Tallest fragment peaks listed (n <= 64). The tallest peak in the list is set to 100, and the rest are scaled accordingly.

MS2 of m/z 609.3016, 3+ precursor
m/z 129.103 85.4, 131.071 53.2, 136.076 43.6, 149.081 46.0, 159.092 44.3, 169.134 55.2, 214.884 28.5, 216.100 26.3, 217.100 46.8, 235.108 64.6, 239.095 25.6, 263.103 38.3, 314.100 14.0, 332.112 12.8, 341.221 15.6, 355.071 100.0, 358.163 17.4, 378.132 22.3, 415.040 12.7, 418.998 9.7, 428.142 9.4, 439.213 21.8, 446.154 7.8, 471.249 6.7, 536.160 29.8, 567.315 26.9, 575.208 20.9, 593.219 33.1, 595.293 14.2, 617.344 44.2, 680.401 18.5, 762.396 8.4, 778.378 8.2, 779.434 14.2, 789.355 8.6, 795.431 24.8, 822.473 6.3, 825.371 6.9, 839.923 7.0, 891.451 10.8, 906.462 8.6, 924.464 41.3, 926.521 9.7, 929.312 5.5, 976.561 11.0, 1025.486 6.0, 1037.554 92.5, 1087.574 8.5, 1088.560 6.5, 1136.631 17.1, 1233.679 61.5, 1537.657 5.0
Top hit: FDDTNPVLEDIKYEK
Assignment confidence: 99%
Modifications: none; Precursor error: +2.6 ppm; Matched intensity: 56%; Species: Plasmodium falciparum; Order taken from the database: T4-N5, Y13-K15
Interpreted peaks: 439.213 -> y3, 567.315 -> y4, 680.401 -> y5, 795.431 -> y6, 924.464 -> y7, 1037.554 -> y8, 1136.631 -> y9, 1233.679 -> y10, 617.344 -> y10^2+, 839.923 -> y14^2+, 263.103 -> b2, 378.132 -> b3, 593.219 -> b5, 789.355 -> b7, 129.103 -> y1-H2O, 906.462 -> y7-H2O, 575.208 -> b5-H2O, 235.108 -> a2, 216.100 -> internal-TN, 314.100 -> internal-DDT-H2O, 332.112 -> internal-DDT, 358.163 -> internal-LED, 446.154 -> internal-DDTN, 471.249 -> internal-LEDI, 136.076 -> Y immonium

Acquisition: Sample from Plasmodium falciparum 3D7. Recorded for this sample: strain: 3D7. Peptides were generated by digestion with trypsin. Fragmentation: HCD; instrument: Q Exactive HF-X.